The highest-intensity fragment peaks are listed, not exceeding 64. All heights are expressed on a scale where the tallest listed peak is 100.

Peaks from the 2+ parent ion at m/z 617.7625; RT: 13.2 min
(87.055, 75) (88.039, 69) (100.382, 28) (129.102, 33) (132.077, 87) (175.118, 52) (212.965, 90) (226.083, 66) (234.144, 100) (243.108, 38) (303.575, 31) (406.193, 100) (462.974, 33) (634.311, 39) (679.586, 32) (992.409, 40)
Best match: NQDNEDIGDSK (90%)
Modified residues: none
Monoisotopic mass: 1233.5109 Da
Mass error: -0.4 ppm
Share of listed intensity explained: 61%
Bond coverage: 4 of 10
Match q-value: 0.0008
Protein: Golgi phosphoprotein 3-like (GOLPH3L, A6H7F6)
Position in protein: 32-42
Order taken from the database: N1-Q2, D3-E5, D6-I7, G8-D9, S10-K11
Identified fragments: [(234.144, "y2"), (406.193, "y4"), (634.311, "y6"), (992.409, "y9"), (243.108, "b2"), (129.102, "y1-18"), (226.083, "b2-17"), (87.055, "a1"), (88.039, "imm D")]

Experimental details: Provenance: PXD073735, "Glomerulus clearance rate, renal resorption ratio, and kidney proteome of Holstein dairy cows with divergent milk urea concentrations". The sample was obtained from Bos taurus. Conditions of this sample: strain: German Holstein; material: kidney cortex and medulla; medium: total mixed ration, 15% crude protein. Peptides were produced with trypsin as the protease. Instrument used: Q Exactive HF.